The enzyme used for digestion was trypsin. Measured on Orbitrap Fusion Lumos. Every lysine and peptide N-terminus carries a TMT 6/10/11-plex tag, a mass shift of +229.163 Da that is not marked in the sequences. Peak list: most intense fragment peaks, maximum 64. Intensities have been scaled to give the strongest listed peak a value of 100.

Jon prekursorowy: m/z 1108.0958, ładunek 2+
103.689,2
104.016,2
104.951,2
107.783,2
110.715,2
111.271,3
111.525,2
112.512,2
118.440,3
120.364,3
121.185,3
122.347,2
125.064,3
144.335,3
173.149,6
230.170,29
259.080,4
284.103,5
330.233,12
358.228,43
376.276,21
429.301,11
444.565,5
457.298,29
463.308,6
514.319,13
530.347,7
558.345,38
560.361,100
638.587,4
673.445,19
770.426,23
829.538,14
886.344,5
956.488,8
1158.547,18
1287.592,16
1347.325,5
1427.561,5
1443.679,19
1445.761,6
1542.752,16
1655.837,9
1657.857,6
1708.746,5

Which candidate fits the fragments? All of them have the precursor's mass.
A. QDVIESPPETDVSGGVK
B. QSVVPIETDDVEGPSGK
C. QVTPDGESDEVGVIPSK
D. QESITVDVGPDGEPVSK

C

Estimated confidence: confident
Fragment assignments:
- cleaved tag, 230.170
- a1, 330.233
- b1, 358.228
- y1, 376.276
- a2, 429.301
- b2, 457.298
- y2, 463.308
- a3, 530.347
- b3, 558.345
- y3, 560.361
- y4, 673.445
- b5, 770.426
- y6, 829.538
- b7, 956.488
- b9, 1158.547
- b10, 1287.592
- b12, 1443.679
- y12, 1445.761
- b13, 1542.752
- b14, 1655.837
- y14, 1657.857